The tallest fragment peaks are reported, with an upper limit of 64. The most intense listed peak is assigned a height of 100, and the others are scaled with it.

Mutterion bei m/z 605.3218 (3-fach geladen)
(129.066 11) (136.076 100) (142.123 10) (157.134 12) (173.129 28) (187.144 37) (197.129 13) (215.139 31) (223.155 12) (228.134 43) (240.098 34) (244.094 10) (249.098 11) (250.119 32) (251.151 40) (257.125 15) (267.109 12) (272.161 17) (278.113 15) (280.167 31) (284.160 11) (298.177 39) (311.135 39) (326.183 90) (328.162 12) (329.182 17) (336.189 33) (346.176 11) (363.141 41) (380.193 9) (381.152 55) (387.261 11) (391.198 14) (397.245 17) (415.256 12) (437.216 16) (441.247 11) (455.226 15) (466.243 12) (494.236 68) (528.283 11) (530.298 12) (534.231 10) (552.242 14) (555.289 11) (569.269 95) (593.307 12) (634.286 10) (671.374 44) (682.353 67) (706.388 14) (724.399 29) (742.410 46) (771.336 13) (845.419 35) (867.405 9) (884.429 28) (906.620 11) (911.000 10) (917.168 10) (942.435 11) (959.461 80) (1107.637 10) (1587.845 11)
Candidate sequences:
1. ITTVQQAINYINEHLG: near certain
Chemical formula: C80H128N22O26
Explained intensity: 74%
Source protein: Acyl carrier protein (acpP, A0A2K8U9S2)
Protein positions: 63-78
Protein's organism: Candidatus Thiodictyon
Observed mass: 1812.944 Da
Residues whose order the peaks leave open: I1-T2, T3-V4, H14-G16
Interpreted peaks: Imm-Y at 136.08, a(2) at 187.14, b(2)-H2O at 197.13, b(2) at 215.14, int. HL-CO at 223.16, int. VQ at 228.13, int. NE at 244.09, int. EH-H2O at 249.10, int. NY-CO at 250.12, int. HL at 251.15, int. QQ at 257.13, int. EH at 267.11, int. NY at 278.11, b(3)-H2O at 298.18, y(3) at 326.18, int. QQA at 328.16, int. TVQ at 329.18, int. NEH-H2O at 363.14, int. EHL at 380.19, int. NEH at 381.15, a(4) at 387.26, int. INY at 391.20, b(4)-H2O at 397.25, b(4) at 415.26, y(4)-H2O at 437.22, int. QQAI at 441.25, y(4) at 455.23, int. INEH at 494.24, y(5)-NH3 at 552.24, y(5) at 569.27, b(6) at 671.37, y(6) at 682.35, b(7)-H2O at 724.40, b(7) at 742.41, y(7) at 845.42, y(8)-NH3 at 942.44, y(8) at 959.46

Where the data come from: Organism of origin: Candidatus Thiodictyon syntrophicum str. Cad16. Experimental condition: strain: Cad16T; genome: GCA_002813775.1; material: cells from in situ dialysis bag culture; medium: autotrophic Pfennig's medium II; setting: Lake Cadagno chemocline, in situ. Proteins were digested with trypsin. The spectra come from Q Exactive, and fragmentation was by HCD.